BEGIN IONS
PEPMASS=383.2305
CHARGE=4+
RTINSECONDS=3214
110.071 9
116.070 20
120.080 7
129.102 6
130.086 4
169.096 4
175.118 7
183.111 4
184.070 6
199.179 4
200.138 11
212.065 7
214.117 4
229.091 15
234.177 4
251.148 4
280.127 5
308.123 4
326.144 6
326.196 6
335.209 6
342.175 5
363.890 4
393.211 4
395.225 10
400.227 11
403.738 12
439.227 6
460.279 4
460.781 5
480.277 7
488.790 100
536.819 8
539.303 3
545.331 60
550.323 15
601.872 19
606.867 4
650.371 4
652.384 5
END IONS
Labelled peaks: {"110.071": "immonium H", "169.096": "internal PA", "175.118": "y1", "214.117": "b2", "229.091": "internal NN", "251.148": "internal LH", "326.196": "y9^3+", "335.209": "y6^2+", "342.175": "internal NNL", "363.890": "y10^3+", "395.225": "y7-NH3^2+", "400.227": "y4", "403.738": "y7^2+", "460.279": "y8^2+", "460.781": "y8^2+ isotope", "480.277": "y9-NH3^2+", "488.790": "y9^2+", "536.819": "y10-NH3^2+", "539.303": "y5-NH3", "545.331": "y10^2+", "601.872": "y11^2+", "652.384": "y6-NH3"}
Match: VNNLIGLHLRPAGR - 99%
Formula: C67H116N24O17 | Theoretical neutral mass: 1528.8950 Da | Matched intensity: 72% | Backbone bonds with an ion: 9 of 13 | Protein match: HPr family phosphocarrier protein (GXM18_26135, A0ABX6JIY6) | Protein positions: 8-21 | Organism: Blautia producta

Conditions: The sample derives from Blautia producta ATCC 27340 = DSM 2950. These conditions combined YCFA or BHI medium, different pH values and supplements (yeast extract, short-chain fatty acids or LPS). Full proteomes and low-molecular-weight fractions (after acidic or basic depletion of large proteins) were analysed by bottom-up proteomics, and two conditions were also analysed by top-down proteomics. Recorded for this sample: strain: DSM 2950; genome: CP039126; material: cells; time: exponential phase; medium: YCFA; extract: low-molecular-weight fraction, basic depletion (ACN/TEAB). The proteins had been digested by trypsin. For these spectra the fragmentation method was HCD.